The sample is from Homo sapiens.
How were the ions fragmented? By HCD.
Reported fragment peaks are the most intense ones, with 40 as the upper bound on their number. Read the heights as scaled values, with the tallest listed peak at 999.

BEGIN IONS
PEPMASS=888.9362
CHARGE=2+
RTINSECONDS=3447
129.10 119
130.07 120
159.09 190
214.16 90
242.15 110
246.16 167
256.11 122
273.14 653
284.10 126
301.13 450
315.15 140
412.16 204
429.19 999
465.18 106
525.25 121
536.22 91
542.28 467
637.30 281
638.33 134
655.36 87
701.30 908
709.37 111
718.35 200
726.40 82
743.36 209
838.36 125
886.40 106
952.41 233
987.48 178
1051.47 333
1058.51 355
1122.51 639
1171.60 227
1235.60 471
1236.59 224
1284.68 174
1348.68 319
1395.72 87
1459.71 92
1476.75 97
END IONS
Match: NWQLLAVNHPGYM(+15.99)AF [very high]
Calculated monoisotopic mass: 1775.8454 Da | Matched intensity: 85% | From protein: E3 ubiquitin-protein ligase CBL-C (CBLC, Q9ULV8) | Location: 227-241 | Species: Homo sapiens | Neutral mass: 1775.858 Da
Matched peaks:
701.30	y6
838.36	y7
952.41	y8
1051.47	y9
1122.51	y10
1235.60	y11
1348.68	y12
1476.75	y13
301.13	b2
429.19	b3
542.28	b4
655.36	b5
726.40	b6
637.30	y6-CH4SO
987.48	y9-CH4SO
1058.51	y10-CH4SO
1171.60	y11-CH4SO
1284.68	y12-CH4SO
1459.71	y13-NH3
284.10	b2-NH3
412.16	b3-NH3
525.25	b4-NH3
709.37	b6-NH3
273.14	a2
214.16	int QL-CO
242.15	int QL
315.15	int WQ
465.18	int PGYM(+15.99)
536.22	int PGYM(+15.99)A
159.09	imm. W